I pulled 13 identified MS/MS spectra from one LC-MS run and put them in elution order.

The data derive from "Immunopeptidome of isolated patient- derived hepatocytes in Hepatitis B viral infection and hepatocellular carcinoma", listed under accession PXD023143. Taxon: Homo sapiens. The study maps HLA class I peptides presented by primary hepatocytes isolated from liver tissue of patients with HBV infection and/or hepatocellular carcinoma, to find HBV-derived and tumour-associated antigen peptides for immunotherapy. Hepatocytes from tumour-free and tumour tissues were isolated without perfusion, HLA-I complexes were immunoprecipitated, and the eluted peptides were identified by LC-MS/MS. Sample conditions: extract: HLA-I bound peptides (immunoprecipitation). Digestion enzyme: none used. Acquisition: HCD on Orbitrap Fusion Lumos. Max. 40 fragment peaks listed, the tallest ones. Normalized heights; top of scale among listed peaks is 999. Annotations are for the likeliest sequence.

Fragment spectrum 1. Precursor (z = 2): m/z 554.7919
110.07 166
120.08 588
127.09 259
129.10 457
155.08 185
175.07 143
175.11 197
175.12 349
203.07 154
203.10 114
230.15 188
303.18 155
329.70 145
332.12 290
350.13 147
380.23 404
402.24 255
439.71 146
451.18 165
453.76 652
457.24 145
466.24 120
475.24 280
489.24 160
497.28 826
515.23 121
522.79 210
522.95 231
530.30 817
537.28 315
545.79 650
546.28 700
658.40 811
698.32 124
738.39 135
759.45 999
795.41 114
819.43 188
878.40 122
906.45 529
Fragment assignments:
y1 175.12
y2 303.18
y3 402.24
y4 530.30
y5 658.40
y5²⁺ 329.70
y6 759.45
y6²⁺ 380.23
y7²⁺ 453.76
y8²⁺ 497.28
b2 203.07
b3 350.13
b4 451.18
b3-H2O 332.12
a2 175.07
p-H2O²⁺ 545.79
p-NH3²⁺ 546.28
int(TK) 230.15
immonium F 120.08
Top candidate: DSFTKQVQR, almost certain, 99%

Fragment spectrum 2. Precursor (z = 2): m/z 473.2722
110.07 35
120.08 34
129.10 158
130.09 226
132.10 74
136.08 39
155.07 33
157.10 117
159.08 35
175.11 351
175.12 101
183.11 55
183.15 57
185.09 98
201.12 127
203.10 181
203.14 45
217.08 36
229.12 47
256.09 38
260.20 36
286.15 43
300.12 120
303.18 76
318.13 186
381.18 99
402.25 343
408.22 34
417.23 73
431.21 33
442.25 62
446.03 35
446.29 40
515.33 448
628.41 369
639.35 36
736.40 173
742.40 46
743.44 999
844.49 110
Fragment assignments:
y1 175.12
y2 303.18
y3 402.25
y4 515.33
y5 628.41
y6 743.44
y7 844.49
b2 203.10
b3 318.13
b4 431.21
y2-NH3 286.15
b2-H2O 185.09
b3-H2O 300.12
a2 175.11
int(DL-CO) 201.12
int(TD) 217.08
int(DL) 229.12
Top candidate: TTDLIVQR, almost certain, 99%

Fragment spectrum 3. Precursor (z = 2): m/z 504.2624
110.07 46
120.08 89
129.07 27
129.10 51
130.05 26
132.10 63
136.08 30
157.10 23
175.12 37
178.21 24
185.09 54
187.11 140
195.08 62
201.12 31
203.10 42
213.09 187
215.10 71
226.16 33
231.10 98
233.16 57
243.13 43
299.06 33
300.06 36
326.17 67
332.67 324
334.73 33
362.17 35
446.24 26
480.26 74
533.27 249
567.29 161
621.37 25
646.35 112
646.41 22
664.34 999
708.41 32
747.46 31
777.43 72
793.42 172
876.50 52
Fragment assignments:
y1 175.12
y4 480.26
y5 567.29
y6 664.34
y6²⁺ 332.67
y7 777.43
b2 231.10
b2-H2O 213.09
b3-H2O 326.17
a2 203.10
int(PS-CO) 157.10
int(PS) 185.09
immonium F 120.08
Top candidate: ETIPSFTGR, almost certain, 99%

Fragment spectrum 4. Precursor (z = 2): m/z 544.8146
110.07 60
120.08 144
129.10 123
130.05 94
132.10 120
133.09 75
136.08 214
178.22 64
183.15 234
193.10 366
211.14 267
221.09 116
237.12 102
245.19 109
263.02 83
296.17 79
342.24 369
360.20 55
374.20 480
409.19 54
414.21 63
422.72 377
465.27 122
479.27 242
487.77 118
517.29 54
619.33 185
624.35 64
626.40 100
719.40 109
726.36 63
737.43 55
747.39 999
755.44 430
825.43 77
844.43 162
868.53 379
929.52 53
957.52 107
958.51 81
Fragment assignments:
y1 132.10
y2 245.19
y3 342.24
b3 409.19
b5 619.33
b6 747.39
b6²⁺ 374.20
b7²⁺ 422.72
b8 957.52
b8²⁺ 479.27
b7-NH3²⁺ 414.21
a6 719.40
int(PL-CO) 183.15
int(PL) 211.14
immonium H 110.07
Top candidate: HRDPLQPLL, almost certain, 99%

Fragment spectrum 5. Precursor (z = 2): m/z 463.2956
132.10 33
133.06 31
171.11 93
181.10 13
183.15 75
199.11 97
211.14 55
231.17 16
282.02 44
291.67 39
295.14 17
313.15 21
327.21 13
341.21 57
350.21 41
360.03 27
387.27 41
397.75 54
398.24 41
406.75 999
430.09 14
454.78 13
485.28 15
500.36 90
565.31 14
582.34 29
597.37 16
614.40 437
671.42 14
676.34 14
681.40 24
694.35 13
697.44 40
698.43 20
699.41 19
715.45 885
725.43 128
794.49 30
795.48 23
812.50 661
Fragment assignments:
y1 132.10
y2 231.17
y3 387.27
y4 500.36
y5 614.40
y6 715.45
y7 812.50
y7²⁺ 406.75
b2 211.14
b7 794.49
b7²⁺ 397.75
y5-NH3 597.37
y6-H2O 697.44
y7-NH3 795.48
y7-NH3²⁺ 398.24
a2 183.15
p-NH3²⁺ 454.78
int(PT-CO) 171.11
int(PT-H2O) 181.10
int(PT) 199.11
int(PTN-H2O) 295.14
int(PTN) 313.15
int(TNLR) 485.28
int(PTNLR) 582.34
int(PTNLRV) 681.40
Top candidate: IPTNLRVL, almost certain, 99%

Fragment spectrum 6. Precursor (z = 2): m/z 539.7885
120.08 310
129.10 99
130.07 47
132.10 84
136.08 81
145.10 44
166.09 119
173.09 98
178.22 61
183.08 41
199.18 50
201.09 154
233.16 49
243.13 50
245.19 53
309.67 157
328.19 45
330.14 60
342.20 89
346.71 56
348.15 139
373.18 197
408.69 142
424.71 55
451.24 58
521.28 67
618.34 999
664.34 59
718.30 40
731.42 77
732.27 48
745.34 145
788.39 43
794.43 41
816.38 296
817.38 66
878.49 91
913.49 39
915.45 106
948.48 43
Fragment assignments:
y4 521.28
y5 618.34
y5²⁺ 309.67
y6 731.42
y7 878.49
b2 201.09
b3 348.15
b2-H2O 183.08
b3-H2O 330.14
a2 173.09
immonium F 120.08
Top candidate: EAFLPAFQR, almost certain, 99%

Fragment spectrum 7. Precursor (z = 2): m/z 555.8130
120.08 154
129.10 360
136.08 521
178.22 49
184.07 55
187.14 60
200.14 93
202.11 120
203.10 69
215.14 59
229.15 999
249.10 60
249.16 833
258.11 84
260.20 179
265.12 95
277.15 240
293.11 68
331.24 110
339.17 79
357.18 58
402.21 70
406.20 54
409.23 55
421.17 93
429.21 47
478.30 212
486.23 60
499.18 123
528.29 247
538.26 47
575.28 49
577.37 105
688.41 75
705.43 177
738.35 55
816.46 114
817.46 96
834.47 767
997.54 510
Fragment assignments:
y2 260.20
y3 331.24
y4 478.30
y5 577.37
y6 705.43
y7 834.47
y8 997.54
b2 277.15
b3 406.20
y6-NH3 688.41
y7-H2O 816.46
a2 249.16
int(AK) 200.14
int(EQ) 258.11
int(YE-CO) 265.12
int(YE) 293.11
int(EQV-H2O) 339.17
int(EQV) 357.18
int(YEQ) 421.17
immonium F 120.08
immonium Y 136.08
Top candidate: IYEQVFAKL, almost certain, 99%

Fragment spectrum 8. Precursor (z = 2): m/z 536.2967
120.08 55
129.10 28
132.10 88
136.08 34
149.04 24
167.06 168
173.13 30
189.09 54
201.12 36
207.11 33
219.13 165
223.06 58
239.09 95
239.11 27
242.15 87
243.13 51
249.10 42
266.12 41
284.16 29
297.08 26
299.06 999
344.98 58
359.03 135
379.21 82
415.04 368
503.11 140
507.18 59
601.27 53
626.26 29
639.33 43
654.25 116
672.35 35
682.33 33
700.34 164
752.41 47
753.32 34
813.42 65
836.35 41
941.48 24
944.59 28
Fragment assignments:
y1 132.10
y2 219.13
b2 266.12
b3 379.21
b5 639.33
b6 752.41
y2-H2O 201.12
b2-NH3 249.10
immonium Y 136.08
Top candidate: QHLPYLTSL, almost certain, 99%

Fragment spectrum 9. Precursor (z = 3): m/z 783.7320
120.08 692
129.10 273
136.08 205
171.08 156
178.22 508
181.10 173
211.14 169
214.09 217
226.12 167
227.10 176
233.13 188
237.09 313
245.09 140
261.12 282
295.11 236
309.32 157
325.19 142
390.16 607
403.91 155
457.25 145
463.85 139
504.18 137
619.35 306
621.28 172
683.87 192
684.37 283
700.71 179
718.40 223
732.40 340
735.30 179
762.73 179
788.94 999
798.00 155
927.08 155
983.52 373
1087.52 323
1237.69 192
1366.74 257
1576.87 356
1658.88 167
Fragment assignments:
y2 237.09
b11 1237.69
b11²⁺ 619.35
b12 1366.74
b12²⁺ 683.87
b13²⁺ 732.40
b14 1576.87
b14²⁺ 788.94
b17²⁺ 983.52
b2-NH3²⁺ 120.08
int(PI) 211.14
int(EP) 227.10
int(PY-CO) 233.13
int(PY) 261.12
int(FM[+15.9949]) 295.11
int(PYE) 390.16
immonium Y 136.08
b12²⁺ 13C 684.37
Top candidate: VRTNGKEPELLEPIPYEFM[+15.9949]A, highly likely, 90%

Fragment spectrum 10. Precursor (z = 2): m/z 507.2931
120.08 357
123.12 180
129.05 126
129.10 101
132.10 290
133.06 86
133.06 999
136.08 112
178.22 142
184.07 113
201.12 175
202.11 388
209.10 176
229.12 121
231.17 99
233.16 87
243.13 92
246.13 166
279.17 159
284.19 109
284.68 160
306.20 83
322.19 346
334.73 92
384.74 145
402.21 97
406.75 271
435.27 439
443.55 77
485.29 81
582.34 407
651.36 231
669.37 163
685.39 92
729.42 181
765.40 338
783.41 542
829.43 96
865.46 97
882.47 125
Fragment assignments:
y1 132.10
y2 231.17
b2 209.10
b3 322.19
b4 435.27
b5 582.34
b6 669.37
b7 783.41
b6-H2O 651.36
b7-H2O 765.40
b8-NH3 865.46
immonium F 120.08
Top candidate: AHILFSNVL, almost certain, 99%

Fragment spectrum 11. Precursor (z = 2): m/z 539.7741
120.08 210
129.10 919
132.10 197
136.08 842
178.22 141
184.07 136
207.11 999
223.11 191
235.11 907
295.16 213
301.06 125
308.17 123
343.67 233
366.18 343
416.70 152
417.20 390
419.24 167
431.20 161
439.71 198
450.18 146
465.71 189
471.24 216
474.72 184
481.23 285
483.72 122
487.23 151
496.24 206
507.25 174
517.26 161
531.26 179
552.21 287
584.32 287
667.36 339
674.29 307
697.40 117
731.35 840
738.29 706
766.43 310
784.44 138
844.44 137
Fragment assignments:
y3 450.18
y6 731.35
y6²⁺ 366.18
y7 844.44
b2 235.11
b7 766.43
y6-CH4SO 667.36
a2 207.11
p-NH3²⁺ 531.26
int(PLAH) 419.24
immonium F 120.08
Top candidate: SFLPLAHM[+15.9949]F, almost certain, 99%

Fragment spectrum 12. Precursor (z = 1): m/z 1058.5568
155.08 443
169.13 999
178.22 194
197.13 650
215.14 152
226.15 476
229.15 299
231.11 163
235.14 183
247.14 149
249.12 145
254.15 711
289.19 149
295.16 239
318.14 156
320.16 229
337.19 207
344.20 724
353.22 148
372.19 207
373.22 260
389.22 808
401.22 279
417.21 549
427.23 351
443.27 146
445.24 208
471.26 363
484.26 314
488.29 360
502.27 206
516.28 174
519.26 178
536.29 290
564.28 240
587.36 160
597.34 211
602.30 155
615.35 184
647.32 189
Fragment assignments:
y2 295.16
b3 320.16
b4 417.21
b5 516.28
a2 235.14
a4 389.22
a5 488.29
Top candidate: VYGPVFTLY, highly likely, 90%

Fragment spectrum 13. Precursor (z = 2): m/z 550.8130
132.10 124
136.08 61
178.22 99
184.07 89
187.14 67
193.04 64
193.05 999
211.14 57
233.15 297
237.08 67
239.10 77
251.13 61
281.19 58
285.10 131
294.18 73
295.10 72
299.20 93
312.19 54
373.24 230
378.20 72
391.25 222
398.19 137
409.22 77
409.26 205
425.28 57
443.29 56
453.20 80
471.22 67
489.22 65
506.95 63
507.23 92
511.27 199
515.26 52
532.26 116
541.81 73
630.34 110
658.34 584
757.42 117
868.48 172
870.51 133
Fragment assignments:
y1 132.10
y2 233.15
y4 443.29
b2 285.10
b3 398.19
b4 511.27
b5 658.34
b6²⁺ 378.20
b7 868.48
y4-H2O 425.28
a5 630.34
p-H2O²⁺ 541.81
int(PLT-H2O) 294.18
int(PLT) 312.19
Top candidate: M[+15.9949]HLLFPLTL, almost certain, 99%